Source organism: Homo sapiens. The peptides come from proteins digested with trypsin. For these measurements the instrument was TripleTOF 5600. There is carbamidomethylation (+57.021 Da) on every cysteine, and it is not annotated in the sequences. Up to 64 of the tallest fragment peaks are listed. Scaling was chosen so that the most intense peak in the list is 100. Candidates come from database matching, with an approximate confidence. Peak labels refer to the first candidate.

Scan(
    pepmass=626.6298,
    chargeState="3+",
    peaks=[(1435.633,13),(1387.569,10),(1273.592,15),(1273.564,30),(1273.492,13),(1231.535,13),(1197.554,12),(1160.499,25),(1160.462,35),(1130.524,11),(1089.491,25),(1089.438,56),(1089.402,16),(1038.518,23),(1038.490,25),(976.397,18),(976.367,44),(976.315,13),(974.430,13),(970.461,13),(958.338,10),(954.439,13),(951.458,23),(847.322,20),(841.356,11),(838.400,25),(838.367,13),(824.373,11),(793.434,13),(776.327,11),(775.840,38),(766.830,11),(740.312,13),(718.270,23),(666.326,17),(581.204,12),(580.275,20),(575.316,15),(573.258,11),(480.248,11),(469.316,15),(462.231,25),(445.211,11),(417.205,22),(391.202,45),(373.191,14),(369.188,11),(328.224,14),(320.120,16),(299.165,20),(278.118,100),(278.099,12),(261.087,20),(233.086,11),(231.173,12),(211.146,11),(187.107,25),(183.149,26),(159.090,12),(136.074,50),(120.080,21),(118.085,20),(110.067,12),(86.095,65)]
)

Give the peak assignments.
118.085	y1
231.173	y2
328.224	y3
278.118	b2
391.202	b3
462.231	b4
575.316	b5
970.461	b8
1231.535	b10
1435.633	b12
775.840	b13++
824.373	b14++
261.087	b2-NH3
373.191	b3-H2O
445.211	b4-NH3
766.830	b13-H2O++
86.095	immonium L/I
120.080	immonium F
136.074	immonium Y

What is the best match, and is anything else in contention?
YNLAIEEHCTFGDPIV (high, 99%)

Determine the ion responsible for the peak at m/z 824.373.
Ion b14++ is the peak at m/z 824.373: the first 14 residues (YNLAIEEHCTFGDP), charge 2+.

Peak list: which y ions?
y1, y2 and y3.

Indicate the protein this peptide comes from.
Cathepsin Z (CTSZ, Q9UBR2), residues 288 to 303.